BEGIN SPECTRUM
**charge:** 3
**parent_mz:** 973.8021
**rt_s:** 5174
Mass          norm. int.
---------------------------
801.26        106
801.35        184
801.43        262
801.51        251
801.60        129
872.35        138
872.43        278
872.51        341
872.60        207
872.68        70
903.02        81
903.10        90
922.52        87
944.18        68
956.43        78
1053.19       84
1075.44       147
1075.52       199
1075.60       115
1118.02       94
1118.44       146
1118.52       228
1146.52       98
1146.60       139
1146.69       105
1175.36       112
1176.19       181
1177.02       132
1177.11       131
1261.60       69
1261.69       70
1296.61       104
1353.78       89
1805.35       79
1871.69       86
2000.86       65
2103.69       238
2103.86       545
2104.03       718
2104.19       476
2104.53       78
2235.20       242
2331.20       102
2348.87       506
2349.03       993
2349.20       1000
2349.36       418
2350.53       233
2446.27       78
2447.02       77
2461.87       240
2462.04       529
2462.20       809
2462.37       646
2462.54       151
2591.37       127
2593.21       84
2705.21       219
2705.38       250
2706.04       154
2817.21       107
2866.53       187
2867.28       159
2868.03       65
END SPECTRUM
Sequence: LTNEINMSQEEVNLIIDKDSEDNQK
ID confidence: strong, 90%
Modified residues: none | Elemental formula: C120H199N33O49S | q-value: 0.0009 | Protein match: Chromosome partition protein Smc (smc, A0AAE2EHZ2) | Protein positions: 261-285 | Neutral mass: 2918.384 Da
Identified fragments:
1118.52 y19++
1175.36 y20++
1261.69 a11
1296.61 y22++
2104.03 y18
2235.20 y19
2331.20 y20-H2O
2349.20 y20
2462.20 y21
2591.37 y22
2705.38 y23

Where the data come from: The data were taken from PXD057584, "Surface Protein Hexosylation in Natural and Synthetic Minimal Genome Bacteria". The study covers Mycoplasmoides genitalium G37 and Mycoplasma mycoides subsp. capri str. GM12. Recorded for this sample: strain: JCVI-Syn3A; material: membrane-enriched cell fraction; genotype: synthetic minimal genome; medium: SP4 medium with 3 mg/mL maltose; time: stationary phase; extract: trypsin/Lys-C digest, C18 cleanup. Proteins were proteolysed with trypsin. MS used: LTQ Orbitrap Velos Pro. Fragment tolerance: 0.5 m/z.